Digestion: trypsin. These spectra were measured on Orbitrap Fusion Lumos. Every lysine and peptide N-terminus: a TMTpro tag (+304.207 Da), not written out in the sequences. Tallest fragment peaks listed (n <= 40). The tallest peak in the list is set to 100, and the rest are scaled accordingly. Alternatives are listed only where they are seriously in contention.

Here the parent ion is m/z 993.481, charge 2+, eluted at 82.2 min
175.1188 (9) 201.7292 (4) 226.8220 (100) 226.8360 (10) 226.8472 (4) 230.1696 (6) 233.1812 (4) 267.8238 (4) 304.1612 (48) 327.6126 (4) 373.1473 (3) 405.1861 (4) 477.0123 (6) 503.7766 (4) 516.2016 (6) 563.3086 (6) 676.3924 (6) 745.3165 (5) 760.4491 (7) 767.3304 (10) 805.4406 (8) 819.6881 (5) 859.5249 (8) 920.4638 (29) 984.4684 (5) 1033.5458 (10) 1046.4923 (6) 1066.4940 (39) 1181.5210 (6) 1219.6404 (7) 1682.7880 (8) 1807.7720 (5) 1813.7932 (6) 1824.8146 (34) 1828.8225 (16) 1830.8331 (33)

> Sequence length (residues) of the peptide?
It contains 15 residues.

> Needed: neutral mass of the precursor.
Result 1984.947 Da; calc: (m/z − 1.00728) × 2.

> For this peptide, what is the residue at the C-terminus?
Arginine, i.e. R.

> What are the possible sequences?
GGGSLEDLWSFNDER
ID confidence: 0.99

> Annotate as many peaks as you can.
ion	m/z
y1	175.1188
y2	304.1612
y4-NH3	516.2016
b4	563.3086
b5	676.3924
y6	767.3304
b6	805.4406
b7	920.4638
precursor-H2O++	984.4684
b8	1033.5458
y8	1066.4940
y9	1181.5210
b13	1682.7880